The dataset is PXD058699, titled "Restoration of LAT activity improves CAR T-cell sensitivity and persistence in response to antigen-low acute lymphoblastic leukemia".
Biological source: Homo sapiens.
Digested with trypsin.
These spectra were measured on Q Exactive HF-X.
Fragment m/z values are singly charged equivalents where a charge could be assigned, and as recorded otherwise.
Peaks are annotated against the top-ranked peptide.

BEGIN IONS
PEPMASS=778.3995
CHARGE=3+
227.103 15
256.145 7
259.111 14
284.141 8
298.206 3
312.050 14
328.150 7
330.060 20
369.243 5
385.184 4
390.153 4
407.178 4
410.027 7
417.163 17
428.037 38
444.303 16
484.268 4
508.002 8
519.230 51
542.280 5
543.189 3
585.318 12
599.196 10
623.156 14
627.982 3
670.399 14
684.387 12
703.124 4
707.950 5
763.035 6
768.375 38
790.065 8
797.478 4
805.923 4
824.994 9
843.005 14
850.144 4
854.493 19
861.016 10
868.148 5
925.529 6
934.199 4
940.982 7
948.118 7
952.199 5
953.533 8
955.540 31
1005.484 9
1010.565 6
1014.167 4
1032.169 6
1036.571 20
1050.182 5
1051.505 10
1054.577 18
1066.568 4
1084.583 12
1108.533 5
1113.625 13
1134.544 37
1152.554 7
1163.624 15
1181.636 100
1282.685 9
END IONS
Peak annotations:
ion	m/z
PE internal	227.10
PW-CO internal	256.15
PW internal	284.14
y2	298.21
TPE internal	328.15
y3	369.24
PWT internal	385.18
b4-H3PO4	444.30
y4	484.27
b4	542.28
y5	585.32
b6-H3PO4	670.40
y6	684.39
b6	768.38
y7	797.48
y8	854.49
b8-H3PO4	953.53
y9	955.54
b8	1051.51
b9-H3PO4	1054.58
y10-H2O	1066.57
y10	1084.58
b9-H2O	1134.54
b9	1152.55
y11-H2O	1163.62
y11	1181.64
y12	1282.69
Best match: VR[Label:13C(6)]LS[Phospho]PEPWTPETGLVTDAFK[Label:2H(4)]
Est. probability: 99%
Formula: C97[13C]6H156[2H]4N25O34P; Monoisotopic mass: 2332.1750 Da; Share of listed intensity explained: 53%; Cleavages seen: 13 of 19; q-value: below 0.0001; Order not fixed by the main ion series: V1-S4, P5-E6, P7-W8, F19-K20